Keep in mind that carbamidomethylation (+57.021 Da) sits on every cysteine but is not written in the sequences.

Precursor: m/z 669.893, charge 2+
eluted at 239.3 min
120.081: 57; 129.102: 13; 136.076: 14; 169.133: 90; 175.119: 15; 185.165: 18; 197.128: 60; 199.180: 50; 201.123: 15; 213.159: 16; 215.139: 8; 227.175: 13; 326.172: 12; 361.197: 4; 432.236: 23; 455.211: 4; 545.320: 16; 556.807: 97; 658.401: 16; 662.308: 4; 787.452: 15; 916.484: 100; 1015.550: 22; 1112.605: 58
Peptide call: LLPVEELIAWR - confident
PTMs: none; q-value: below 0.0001; Taxon: Pseudomonas putida
Identified fragments:
916.484	y7
556.807	y9++
169.133	internal PV-CO
197.128	internal PV
1112.605	y9
199.180	a2
432.236	y3
1015.550	y8
658.401	y5
545.320	y4
787.452	y6
175.119	y1
227.175	b2
326.172	internal PVE
455.211	internal PVEE
361.197	y2

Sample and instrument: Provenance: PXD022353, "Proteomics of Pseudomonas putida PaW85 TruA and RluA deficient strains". The biological source of the sample is Pseudomonas putida KT2440. Sample conditions: strain: PaW85 (KT2440 isogenic); material: whole cells; genotype: rluA deletion; medium: M9 glucose + casamino acids; time: mid-log phase. The enzyme used for digestion was trypsin. The instrument in this experiment was LTQ Orbitrap XL.